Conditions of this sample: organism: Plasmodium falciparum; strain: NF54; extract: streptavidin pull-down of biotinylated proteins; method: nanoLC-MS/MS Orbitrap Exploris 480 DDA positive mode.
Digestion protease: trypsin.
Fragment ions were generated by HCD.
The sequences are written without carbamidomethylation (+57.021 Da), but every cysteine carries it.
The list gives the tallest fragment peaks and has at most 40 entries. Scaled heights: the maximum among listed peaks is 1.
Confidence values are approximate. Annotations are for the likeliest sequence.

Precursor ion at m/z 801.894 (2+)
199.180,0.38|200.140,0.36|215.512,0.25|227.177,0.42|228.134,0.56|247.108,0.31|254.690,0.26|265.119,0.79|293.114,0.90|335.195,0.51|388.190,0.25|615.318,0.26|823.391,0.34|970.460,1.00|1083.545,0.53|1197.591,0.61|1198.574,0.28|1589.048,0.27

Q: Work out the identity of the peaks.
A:
- y(3) +TSK, 335.195
- y(7), 823.391
- y(8) +F, 970.460
- y(9) +I, 1083.545
- y(10) +N, 1197.591
- b(2) +EY, 293.114
- b(3)-H2O, 388.190
- b(5)-H2O, 615.318
- a(2), 265.119
- internal IN-CO, 200.140
- internal IN, 228.134

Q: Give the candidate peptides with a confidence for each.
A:
1) EYINIFEDMITSK [99%]

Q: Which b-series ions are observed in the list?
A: b2.

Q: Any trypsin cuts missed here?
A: The peptide contains none.